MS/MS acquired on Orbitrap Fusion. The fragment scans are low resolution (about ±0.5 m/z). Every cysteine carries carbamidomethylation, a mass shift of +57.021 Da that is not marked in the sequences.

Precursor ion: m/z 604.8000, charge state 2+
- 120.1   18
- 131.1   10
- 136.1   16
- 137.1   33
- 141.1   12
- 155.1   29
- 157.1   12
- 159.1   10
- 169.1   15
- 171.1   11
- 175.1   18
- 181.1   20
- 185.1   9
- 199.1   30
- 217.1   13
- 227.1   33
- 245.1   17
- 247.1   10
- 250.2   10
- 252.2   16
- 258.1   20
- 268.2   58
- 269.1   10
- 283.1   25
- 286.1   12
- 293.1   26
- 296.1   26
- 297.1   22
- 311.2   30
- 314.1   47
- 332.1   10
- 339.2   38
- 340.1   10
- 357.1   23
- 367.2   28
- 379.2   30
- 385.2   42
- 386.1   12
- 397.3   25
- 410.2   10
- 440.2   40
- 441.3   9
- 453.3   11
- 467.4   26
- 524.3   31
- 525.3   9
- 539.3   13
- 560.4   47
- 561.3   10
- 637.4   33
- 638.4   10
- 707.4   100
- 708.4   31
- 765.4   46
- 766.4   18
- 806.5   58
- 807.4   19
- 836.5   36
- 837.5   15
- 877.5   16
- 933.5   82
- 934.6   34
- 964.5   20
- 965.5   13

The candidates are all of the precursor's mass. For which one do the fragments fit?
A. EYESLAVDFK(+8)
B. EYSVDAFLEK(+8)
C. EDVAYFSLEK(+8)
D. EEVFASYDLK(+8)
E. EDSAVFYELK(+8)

E; EDSAVFYELK(+8). The number of matched b and y ions is 2 for A, 3 for B, 4 for C, 2 for D and 10 for E.

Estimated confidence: 99%
Interpreted peaks: [(120.1, "imm(F)"), (136.1, "imm(Y)"), (137.1, "y1-H2O"), (155.1, "y1"), (217.1, "a2"), (227.1, "b2-H2O"), (245.1, "b2"), (250.2, "y2-H2O"), (268.2, "y2"), (314.1, "b3-H2O"), (332.1, "b3"), (379.2, "y3-H2O"), (385.2, "b4-H2O"), (386.1, "b4-H2O 13C"), (397.3, "y3"), (560.4, "y4"), (561.3, "y4 13C"), (707.4, "y5"), (708.4, "y5 13C"), (806.5, "y6"), (807.4, "y6 13C"), (877.5, "y7"), (964.5, "y8"), (965.5, "y8 13C")]